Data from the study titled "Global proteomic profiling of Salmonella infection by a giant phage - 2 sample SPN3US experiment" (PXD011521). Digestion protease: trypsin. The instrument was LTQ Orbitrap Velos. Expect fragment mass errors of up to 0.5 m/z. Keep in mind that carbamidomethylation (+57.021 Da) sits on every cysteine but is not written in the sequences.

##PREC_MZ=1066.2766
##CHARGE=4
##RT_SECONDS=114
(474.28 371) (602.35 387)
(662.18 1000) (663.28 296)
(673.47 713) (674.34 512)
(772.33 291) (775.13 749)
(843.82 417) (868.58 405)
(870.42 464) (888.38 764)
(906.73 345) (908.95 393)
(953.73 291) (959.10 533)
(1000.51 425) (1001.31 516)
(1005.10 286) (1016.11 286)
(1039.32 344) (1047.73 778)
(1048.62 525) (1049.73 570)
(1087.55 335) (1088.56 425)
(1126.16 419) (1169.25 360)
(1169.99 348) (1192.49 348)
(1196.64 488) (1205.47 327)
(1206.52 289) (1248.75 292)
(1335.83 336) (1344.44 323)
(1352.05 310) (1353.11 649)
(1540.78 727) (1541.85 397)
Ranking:
* CGDAQ(-nh3)M(ox)LLAEEQTQLAHLNNTAVTIPAATLSDLVAQQAQK 35%
* something unlisted 65%
Precursor neutral mass: 4261.077 Da
Fragment ions: 474.28 y4+, 602.35 y5+, 662.18 b6+, 663.28 b6+ isotope, 673.47 y6+, 772.33 y7+, 775.13 b7+, 888.38 b8+, 1000.51 y9+, 1016.11 y29+++, 1087.55 y10+, 1088.56 b10+, 1169.99 b21++, 1205.47 b22++, 1540.78 y15+, 1541.85 y15+ isotope